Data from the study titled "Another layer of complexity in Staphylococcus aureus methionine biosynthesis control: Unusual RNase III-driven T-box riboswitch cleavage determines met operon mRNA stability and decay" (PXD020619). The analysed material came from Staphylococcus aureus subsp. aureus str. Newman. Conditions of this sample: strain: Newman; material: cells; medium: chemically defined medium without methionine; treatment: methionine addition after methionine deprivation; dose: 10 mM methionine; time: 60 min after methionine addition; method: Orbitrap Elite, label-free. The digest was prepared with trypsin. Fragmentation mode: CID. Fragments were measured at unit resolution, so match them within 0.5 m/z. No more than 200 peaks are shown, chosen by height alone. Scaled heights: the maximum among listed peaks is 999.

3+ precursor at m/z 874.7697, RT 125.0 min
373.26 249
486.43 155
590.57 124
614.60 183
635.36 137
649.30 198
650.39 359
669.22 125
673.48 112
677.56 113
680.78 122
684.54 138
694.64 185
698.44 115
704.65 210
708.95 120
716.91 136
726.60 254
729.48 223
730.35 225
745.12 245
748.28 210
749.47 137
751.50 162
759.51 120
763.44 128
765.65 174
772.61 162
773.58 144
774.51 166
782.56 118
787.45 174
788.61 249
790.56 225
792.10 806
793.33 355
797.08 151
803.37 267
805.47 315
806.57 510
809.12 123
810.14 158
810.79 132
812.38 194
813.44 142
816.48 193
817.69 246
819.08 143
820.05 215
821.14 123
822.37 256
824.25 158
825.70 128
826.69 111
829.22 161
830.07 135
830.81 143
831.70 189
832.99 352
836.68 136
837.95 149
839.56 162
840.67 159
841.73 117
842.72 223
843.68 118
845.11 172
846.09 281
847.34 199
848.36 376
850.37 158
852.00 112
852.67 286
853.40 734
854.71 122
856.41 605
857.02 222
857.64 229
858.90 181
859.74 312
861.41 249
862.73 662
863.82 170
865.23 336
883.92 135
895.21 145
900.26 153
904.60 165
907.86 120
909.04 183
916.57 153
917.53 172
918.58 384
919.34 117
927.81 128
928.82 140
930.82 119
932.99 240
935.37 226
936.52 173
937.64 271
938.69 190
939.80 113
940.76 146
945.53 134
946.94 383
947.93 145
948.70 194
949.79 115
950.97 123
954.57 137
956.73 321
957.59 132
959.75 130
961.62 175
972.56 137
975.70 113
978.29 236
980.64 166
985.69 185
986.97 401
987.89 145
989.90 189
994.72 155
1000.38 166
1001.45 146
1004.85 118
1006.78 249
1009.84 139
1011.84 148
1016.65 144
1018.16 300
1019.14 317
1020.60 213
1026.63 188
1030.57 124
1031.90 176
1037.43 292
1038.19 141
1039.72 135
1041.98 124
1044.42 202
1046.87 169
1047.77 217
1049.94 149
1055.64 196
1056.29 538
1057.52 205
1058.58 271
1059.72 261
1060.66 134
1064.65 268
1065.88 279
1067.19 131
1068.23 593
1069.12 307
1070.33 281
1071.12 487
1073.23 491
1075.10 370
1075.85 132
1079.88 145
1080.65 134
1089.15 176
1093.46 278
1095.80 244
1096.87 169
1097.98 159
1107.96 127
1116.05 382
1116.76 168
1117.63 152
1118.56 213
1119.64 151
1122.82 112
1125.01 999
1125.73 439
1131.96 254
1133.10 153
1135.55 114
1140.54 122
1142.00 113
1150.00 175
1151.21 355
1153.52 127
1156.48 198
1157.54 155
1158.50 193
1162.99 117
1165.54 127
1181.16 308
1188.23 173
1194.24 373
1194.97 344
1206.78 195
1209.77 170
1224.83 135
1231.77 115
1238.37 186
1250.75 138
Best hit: TELKNDQDVLIFGEDVGVN[+0.9840]GGVFR
Confidence: very likely, 95%
Molecular formula: C115H180N30O40 | Theoretical neutral mass: 2621.2973 Da | Precursor mass error: -3.8 ppm | Matched intensity: 8% | Bond coverage: 9 of 23
Marked peaks: 650.39 y6 | 677.56 y13^2 | 806.57 y8 | 859.74 b15^2 | 937.64 b17^2 | 986.97 b18^2 | 1019.14 y19^2 | 1020.60 y10 | 1073.23 b20^2 | 1151.21 b22^2